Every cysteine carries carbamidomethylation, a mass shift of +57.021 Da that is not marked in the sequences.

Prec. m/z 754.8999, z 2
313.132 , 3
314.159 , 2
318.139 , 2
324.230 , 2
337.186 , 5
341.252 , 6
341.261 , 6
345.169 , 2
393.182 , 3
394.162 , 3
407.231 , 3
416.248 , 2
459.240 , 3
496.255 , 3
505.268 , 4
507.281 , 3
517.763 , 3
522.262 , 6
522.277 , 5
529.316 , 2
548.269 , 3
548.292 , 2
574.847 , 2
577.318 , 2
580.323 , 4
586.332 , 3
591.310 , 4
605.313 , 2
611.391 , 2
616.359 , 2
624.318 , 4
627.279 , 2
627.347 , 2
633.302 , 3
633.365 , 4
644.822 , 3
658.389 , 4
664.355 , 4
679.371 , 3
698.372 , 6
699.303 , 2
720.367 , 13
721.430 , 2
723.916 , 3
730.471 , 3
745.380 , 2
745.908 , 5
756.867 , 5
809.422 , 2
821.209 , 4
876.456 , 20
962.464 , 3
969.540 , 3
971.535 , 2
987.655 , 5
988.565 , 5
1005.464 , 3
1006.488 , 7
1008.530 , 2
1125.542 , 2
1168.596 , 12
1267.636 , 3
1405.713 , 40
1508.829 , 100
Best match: LKVYEGVPTPYDK
ID confidence: 0.99
Modifications: none
Chemical formula: C71H109N15O21
Calculated mass: 1507.7922 Da
Matched intensity: 20%
Cleavages seen: 6 of 12
Order not shown by the fragments: Y4-E5, G6-V7, P8-T9, P10-K13
Fragment ions:
313.132 , 3 = ?
314.159 , 2 = ?
318.139 , 2 = ?
324.230 , 2 = b3-NH3
337.186 , 5 = b6-NH3²⁺
341.252 , 6 = b3
341.261 , 6 = ?
345.169 , 2 = ?
393.182 , 3 = ?
394.162 , 3 = ?
407.231 , 3 = ?
416.248 , 2 = ?
459.240 , 3 = ?
496.255 , 3 = ?
505.268 , 4 = ?
507.281 , 3 = ?
517.763 , 3 = ?
522.262 , 6 = y4
522.277 , 5 = ?
529.316 , 2 = ?
548.269 , 3 = ?
548.292 , 2 = ?
574.847 , 2 = ?
577.318 , 2 = ?
580.323 , 4 = ?
586.332 , 3 = ?
591.310 , 4 = ?
605.313 , 2 = ?
611.391 , 2 = ?
616.359 , 2 = ?
624.318 , 4 = ?
627.279 , 2 = ?
627.347 , 2 = ?
633.302 , 3 = ?
633.365 , 4 = b5
644.822 , 3 = ?
658.389 , 4 = ?
664.355 , 4 = ?
679.371 , 3 = ?
698.372 , 6 = y12²⁺
699.303 , 2 = ?
720.367 , 13 = y6
721.430 , 2 = ?
723.916 , 3 = ?
730.471 , 3 = ?
745.380 , 2 = ?
745.908 , 5 = precursor-H2O²⁺
756.867 , 5 = ?
809.422 , 2 = ?
821.209 , 4 = ?
876.456 , 20 = y8
962.464 , 3 = ?
969.540 , 3 = b9-H2O
971.535 , 2 = ?
987.655 , 5 = ?
988.565 , 5 = ?
1005.464 , 3 = ?
1006.488 , 7 = ?
1008.530 , 2 = ?
1125.542 , 2 = ?
1168.596 , 12 = ?
1267.636 , 3 = y11
1405.713 , 40 = ?
1508.829 , 100 = ?

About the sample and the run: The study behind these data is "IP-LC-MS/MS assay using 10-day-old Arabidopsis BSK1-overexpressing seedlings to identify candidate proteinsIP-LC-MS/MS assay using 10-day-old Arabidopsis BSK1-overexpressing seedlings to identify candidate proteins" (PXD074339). Organism of origin: Arabidopsis thaliana. Enzyme: trypsin. Tandem mass spectra were obtained on timsTOF Pro by means of CID fragmentation.